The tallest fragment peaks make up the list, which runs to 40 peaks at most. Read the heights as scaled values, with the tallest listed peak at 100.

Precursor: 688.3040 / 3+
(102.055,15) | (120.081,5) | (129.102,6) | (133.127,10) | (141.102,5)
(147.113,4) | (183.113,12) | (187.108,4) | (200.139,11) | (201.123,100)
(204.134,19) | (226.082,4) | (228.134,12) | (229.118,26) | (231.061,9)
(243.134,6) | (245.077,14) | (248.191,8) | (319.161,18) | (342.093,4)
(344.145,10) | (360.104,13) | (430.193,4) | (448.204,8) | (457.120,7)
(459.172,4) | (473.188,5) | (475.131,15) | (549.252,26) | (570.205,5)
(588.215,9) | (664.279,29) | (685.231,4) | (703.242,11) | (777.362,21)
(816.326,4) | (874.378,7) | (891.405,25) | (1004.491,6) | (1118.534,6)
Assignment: DLDDEDLENLNLDTEDGK (secure, 99%)
Intensity explained: 90%
Bond coverage: 16 of 17
Observed mass: 2061.890 Da
Ion assignments: 102.055 Imm-E; 129.102 y1-H2O; 147.113 y1; 187.108 y2-NH3; 200.139 internal-NL-CO; 201.123 a2; 204.134 y2; 228.134 internal-NL; 229.118 b2; 231.061 internal-DD; 243.134 internal-LE; 245.077 internal-DE; 319.161 y3; 342.093 internal-DDE-H2O; 344.145 b3; 360.104 internal-DDE; 430.193 y4-H2O; 448.204 y4; 459.172 b4; 473.188 internal-LDDE; 475.131 internal-DDED; 549.252 y5; 570.205 b5-H2O; 588.215 b5; 664.279 y6; 685.231 b6-H2O; 703.242 b6; 777.362 y7; 816.326 b7; 874.378 y8-NH3; 891.405 y8; 1004.491 y9; 1118.534 y10

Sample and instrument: The analysed material came from Homo sapiens. Sample details: material: T lymphocyte nuclei; extract: TiO2 phosphopeptide enrichment; silac mix: resting vs IL-2 stimulated 5 min. The protein sample was treated with trypsin for digestion. Fragmentation: HCD.